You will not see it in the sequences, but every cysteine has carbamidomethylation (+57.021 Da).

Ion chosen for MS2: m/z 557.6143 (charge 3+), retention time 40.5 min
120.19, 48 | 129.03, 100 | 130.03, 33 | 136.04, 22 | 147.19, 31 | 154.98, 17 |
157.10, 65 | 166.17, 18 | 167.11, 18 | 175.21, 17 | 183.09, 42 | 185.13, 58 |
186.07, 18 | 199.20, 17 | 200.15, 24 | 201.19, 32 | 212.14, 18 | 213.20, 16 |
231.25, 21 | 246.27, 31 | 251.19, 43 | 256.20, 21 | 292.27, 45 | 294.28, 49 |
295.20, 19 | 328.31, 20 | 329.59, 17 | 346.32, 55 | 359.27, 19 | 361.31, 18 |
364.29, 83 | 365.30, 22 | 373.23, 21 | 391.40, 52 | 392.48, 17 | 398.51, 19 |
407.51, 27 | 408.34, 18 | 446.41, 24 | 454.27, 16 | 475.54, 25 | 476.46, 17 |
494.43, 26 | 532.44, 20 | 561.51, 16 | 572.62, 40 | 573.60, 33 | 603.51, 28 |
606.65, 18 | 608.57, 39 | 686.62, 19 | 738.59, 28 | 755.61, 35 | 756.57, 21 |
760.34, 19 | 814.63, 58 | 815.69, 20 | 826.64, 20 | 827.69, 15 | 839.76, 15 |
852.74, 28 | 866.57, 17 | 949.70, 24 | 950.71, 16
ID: HLLPM(ox)NPNDESLFK 0.99
PTMs: oxidation on M5; Calculated monoisotopic mass: 1669.8134 Da; Mass error: +4.6 ppm; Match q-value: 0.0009
Fragment annotation: b3 (364.29) | b3-H2O (346.32) | y2 (294.28) | Imm-F (120.19) | b2 (251.19) | b3²⁺ (183.09) | b5 (608.57) | y1 (147.19) | y6 (738.59) | y3 (407.51) | y4 (494.43) | y8²⁺ (475.54) | y8 (949.70) | b3+i (365.30) | b4²⁺ (231.25) | y9²⁺ (532.44) | y8+i (950.71)

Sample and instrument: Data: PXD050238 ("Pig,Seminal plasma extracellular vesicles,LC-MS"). The sample was sourced from Sus scrofa domesticus. Sample conditions: strain: Yorkshire; material: seminal plasma extracellular vesicles; extract: ultracentrifugation-isolated vesicles, urea lysis, FASP trypsin digest. The enzyme used for digestion was trypsin. Instrument: Orbitrap Fusion, HCD. Fragment masses are of low resolution, good to about 0.5 m/z.